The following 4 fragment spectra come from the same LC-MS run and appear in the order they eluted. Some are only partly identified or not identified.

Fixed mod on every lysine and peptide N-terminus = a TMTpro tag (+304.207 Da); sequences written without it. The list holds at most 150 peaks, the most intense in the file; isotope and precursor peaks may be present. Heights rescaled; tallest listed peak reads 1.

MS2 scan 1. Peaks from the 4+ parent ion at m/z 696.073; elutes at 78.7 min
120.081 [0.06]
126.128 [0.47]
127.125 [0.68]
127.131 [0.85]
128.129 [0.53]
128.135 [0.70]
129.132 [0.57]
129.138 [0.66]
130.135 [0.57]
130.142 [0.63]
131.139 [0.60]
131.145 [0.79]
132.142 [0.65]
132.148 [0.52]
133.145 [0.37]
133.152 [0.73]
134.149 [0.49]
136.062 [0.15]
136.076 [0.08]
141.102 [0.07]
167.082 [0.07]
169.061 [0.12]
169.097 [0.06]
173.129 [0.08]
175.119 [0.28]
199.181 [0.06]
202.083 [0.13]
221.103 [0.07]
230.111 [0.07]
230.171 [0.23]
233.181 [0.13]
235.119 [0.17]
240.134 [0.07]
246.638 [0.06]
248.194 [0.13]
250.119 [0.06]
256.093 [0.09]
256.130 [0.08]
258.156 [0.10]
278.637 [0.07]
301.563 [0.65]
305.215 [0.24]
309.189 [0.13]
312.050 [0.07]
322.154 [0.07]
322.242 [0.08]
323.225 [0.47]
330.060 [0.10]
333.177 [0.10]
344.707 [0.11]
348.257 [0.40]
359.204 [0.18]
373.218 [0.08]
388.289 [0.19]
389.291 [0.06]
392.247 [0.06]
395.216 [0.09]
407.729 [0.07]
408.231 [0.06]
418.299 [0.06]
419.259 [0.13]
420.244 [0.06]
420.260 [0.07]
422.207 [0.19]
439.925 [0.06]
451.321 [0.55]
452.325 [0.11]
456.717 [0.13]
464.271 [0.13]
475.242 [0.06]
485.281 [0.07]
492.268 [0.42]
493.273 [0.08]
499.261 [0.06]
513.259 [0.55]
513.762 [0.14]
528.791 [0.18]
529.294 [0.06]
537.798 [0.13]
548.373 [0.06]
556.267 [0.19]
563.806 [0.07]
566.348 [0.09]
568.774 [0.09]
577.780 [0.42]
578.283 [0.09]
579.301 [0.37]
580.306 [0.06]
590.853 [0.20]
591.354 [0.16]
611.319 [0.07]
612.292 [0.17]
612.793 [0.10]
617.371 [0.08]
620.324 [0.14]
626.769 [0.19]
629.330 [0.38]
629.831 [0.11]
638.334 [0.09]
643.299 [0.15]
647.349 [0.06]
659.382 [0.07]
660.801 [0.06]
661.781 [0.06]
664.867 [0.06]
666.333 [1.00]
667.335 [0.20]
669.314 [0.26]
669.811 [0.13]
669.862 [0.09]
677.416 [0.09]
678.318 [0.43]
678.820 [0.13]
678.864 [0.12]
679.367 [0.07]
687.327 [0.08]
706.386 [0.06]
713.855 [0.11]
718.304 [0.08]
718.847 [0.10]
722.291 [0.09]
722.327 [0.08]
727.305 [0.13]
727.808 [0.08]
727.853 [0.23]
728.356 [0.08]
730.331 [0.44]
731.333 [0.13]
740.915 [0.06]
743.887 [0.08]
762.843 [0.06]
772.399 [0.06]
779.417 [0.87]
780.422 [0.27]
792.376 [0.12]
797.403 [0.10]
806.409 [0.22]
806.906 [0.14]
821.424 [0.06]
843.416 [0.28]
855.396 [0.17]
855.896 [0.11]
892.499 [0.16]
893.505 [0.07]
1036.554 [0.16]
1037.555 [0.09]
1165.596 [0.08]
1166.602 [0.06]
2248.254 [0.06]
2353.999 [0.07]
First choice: RSS(ph)AGS(ph)LESNVEGSIISSPHM(ox)R [0.60]; or RS(ph)SAGS(ph)LESNVEGSIISSPHM(ox)R [0.40]
Marked peaks (top candidate):
175.119	y1
322.154	y2
230.111	y3²⁺
556.267	y4
278.637	y4²⁺
643.299	y5
730.331	y6
422.207	b5²⁺
626.769	b8²⁺
727.305	b10²⁺
258.156	y2-CH4SO
395.216	y3-CH4SO
492.268	y4-CH4SO
246.638	y4-CH4SO²⁺
579.301	y5-CH4SO
666.333	y6-CH4SO
779.417	y7-CH4SO
892.499	y8-CH4SO
1036.554	y10-CH4SO
1165.596	y11-CH4SO
617.371	b3-H3PO4
309.189	b3-H3PO4²⁺
344.707	b4-H3PO4²⁺
373.218	b5-H3PO4²⁺
456.717	b6-H3PO4²⁺
513.259	b7-H3PO4²⁺
577.780	b8-H3PO4²⁺
678.318	b10-H3PO4²⁺
718.304	b10-H2O²⁺
727.853	b11-H3PO4²⁺
792.376	b12-H3PO4²⁺
305.215	cleaved tag
126.128	tag reporter
127.125	tag reporter
127.131	tag reporter
128.129	tag reporter
128.135	tag reporter
129.132	tag reporter
129.138	tag reporter
130.135	tag reporter
130.142	tag reporter
131.139	tag reporter
131.145	tag reporter
132.142	tag reporter
132.148	tag reporter
133.145	tag reporter
133.152	tag reporter
134.149	tag reporter
493.273	y4-CH4SO isotope
513.762	b7-H3PO4²⁺ isotope
578.283	b8-H3PO4²⁺ isotope
580.306	y5-CH4SO isotope
667.335	y6-CH4SO isotope
678.820	b10-H3PO4²⁺ isotope
727.808	b10²⁺ isotope
728.356	b11-H3PO4²⁺ isotope
731.333	y6 isotope
780.422	y7-CH4SO isotope
893.505	y8-CH4SO isotope
1037.555	y10-CH4SO isotope
1166.602	y11-CH4SO isotope

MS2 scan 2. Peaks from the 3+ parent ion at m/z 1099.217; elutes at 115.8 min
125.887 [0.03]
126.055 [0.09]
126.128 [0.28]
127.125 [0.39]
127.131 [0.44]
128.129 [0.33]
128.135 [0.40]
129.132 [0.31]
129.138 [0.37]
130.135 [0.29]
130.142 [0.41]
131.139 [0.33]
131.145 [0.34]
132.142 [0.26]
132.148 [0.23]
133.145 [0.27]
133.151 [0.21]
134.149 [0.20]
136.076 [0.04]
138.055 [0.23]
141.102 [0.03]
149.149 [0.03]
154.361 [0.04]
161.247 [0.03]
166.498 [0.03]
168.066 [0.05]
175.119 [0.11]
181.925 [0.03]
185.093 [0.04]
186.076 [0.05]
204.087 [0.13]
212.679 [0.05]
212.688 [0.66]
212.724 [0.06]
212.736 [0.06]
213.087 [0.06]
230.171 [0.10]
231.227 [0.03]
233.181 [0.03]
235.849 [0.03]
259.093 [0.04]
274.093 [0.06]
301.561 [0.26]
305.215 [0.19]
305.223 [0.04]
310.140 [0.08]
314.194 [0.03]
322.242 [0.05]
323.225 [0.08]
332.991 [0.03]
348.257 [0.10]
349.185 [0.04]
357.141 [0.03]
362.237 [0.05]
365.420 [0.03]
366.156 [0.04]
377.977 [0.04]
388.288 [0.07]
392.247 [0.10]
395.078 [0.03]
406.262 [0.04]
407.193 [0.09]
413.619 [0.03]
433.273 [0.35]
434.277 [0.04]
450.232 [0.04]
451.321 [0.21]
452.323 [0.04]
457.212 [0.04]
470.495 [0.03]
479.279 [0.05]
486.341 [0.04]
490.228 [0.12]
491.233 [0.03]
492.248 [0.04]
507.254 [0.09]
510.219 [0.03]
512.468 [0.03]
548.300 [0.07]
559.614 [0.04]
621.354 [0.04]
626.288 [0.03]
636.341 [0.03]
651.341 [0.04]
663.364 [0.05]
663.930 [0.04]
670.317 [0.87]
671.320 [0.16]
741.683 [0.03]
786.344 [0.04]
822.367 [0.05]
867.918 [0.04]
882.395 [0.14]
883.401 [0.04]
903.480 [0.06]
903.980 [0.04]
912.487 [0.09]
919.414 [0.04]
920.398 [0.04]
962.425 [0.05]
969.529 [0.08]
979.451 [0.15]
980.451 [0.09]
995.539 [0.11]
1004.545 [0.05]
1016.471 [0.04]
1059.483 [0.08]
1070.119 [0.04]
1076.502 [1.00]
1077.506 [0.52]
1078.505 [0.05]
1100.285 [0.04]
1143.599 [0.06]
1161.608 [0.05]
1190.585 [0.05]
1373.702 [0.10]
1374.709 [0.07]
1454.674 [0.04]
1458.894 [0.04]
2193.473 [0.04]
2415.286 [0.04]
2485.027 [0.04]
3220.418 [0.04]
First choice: no confident match

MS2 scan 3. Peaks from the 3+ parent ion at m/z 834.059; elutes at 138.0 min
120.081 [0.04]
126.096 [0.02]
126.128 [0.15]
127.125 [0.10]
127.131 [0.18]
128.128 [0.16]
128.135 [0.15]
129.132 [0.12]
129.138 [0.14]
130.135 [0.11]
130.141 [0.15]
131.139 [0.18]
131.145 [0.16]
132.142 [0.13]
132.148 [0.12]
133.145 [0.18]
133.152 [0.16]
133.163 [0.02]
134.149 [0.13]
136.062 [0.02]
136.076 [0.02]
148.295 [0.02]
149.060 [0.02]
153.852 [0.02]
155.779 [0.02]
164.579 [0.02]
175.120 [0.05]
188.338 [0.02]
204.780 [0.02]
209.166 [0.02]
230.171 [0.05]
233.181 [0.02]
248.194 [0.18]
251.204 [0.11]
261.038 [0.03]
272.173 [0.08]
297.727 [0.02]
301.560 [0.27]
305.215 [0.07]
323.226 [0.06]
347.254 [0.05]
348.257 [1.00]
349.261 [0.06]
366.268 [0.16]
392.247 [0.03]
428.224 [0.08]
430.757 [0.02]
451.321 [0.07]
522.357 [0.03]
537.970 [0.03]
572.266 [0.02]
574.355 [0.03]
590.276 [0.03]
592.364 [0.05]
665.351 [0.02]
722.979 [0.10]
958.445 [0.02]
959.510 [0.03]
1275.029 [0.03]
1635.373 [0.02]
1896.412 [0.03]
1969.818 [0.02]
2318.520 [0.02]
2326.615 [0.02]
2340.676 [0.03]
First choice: unknown

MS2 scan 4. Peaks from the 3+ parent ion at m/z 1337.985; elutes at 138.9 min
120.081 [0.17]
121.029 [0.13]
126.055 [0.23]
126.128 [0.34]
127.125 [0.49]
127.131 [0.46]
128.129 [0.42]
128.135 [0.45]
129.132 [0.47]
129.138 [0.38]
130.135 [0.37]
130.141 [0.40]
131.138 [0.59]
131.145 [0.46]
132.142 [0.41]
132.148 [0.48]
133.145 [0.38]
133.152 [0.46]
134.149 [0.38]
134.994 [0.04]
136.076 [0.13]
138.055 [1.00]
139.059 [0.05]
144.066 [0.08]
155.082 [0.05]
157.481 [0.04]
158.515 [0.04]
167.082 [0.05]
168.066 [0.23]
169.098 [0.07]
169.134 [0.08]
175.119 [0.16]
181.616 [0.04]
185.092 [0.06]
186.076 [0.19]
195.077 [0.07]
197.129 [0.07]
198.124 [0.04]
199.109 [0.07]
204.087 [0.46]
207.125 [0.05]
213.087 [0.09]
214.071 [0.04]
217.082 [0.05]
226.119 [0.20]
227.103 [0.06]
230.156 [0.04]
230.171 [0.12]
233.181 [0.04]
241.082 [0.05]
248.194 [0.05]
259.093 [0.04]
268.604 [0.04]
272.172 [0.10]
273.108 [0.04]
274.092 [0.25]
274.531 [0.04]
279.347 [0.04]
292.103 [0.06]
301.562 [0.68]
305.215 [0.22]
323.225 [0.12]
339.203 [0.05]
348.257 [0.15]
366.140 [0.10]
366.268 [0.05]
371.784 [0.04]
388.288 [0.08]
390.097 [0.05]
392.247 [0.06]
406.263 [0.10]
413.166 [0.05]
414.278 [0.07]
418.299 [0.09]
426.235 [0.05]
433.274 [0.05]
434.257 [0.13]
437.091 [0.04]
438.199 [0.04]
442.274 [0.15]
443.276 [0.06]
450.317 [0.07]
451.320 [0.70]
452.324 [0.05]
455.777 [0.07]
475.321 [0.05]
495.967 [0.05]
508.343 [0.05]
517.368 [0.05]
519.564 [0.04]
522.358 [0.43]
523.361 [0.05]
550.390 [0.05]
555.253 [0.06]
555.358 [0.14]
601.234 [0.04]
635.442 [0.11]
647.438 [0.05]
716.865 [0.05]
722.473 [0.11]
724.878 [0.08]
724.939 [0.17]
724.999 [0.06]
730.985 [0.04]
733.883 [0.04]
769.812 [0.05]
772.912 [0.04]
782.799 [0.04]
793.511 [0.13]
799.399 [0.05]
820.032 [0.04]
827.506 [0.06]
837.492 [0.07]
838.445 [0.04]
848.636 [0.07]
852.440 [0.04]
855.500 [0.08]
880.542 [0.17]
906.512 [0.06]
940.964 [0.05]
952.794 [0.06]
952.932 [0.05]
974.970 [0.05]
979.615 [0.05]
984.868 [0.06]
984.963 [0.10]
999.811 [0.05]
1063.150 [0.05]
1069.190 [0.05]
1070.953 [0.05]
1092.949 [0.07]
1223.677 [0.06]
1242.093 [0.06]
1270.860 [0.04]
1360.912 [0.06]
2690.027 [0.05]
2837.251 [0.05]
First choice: HLSNVS(ph)STGSIDMVDS(ph)PQLATLADEVSASLAK [0.20]; or HLSNVSS(ph)TGSIDMVDS(ph)PQLATLADEVSASLAK [0.15]; or HLSNVSSTGSIDMVDS(ph)PQLAT(ph)LADEVSASLAK [0.15]; or HLSNVSSTGS(ph)IDMVDS(ph)PQLATLADEVSASLAK [0.10]
Marked peaks (top candidate):
451.320	y1
522.358	y2
635.442	y3
722.473	y4
793.511	y5
880.542	y6
979.615	y7
1223.677	y9
442.274	b1
555.358	b2
855.500	b5
837.492	b5-H2O
414.278	a1
827.506	a5
339.203	int(PQL)
305.215	cleaved tag
126.128	tag reporter
127.125	tag reporter
127.131	tag reporter
128.129	tag reporter
128.135	tag reporter
129.132	tag reporter
129.138	tag reporter
130.135	tag reporter
130.141	tag reporter
131.138	tag reporter
131.145	tag reporter
132.142	tag reporter
132.148	tag reporter
133.145	tag reporter
133.152	tag reporter
134.149	tag reporter
443.276	b1 isotope
452.324	y1 isotope
523.361	y2 isotope

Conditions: This one is from Mus musculus. Brain proteome and phosphoproteome of APP knock-in (NL-G-F) mice were profiled with TMT labelling and compared with wild type controls to understand molecular changes in amyloid pathology. Enzymatic digestion was performed using trypsin. Fragmentation: HCD; instrument: Q Exactive HF.